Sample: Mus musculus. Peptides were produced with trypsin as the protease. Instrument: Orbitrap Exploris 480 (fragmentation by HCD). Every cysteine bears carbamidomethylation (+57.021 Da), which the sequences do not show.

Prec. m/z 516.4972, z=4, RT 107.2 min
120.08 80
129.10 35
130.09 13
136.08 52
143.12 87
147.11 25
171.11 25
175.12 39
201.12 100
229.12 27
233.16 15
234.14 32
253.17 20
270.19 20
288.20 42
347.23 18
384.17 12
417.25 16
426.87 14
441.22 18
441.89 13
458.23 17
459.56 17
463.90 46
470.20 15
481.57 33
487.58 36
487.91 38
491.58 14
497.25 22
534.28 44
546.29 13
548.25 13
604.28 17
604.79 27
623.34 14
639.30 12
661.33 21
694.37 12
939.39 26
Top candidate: GIVDQSQQAYQEAFEISK + a sodium ion in place of a proton (+21.982 Da) (site open)
Reliability: 0.40
Also possible: something unlisted (confidence 0.60)
Peak assignments: 147.11 [y1] | 234.14 [y2] | 347.23 [y3] | 623.34 [y5] | 694.37 [y6] | 604.28 [y10++] | 171.11 [b2] | 129.10 [y1-H2O] | 130.09 [y1-NH3] | 143.12 [a2] | 120.08 [F immonium] | 136.08 [Y immonium]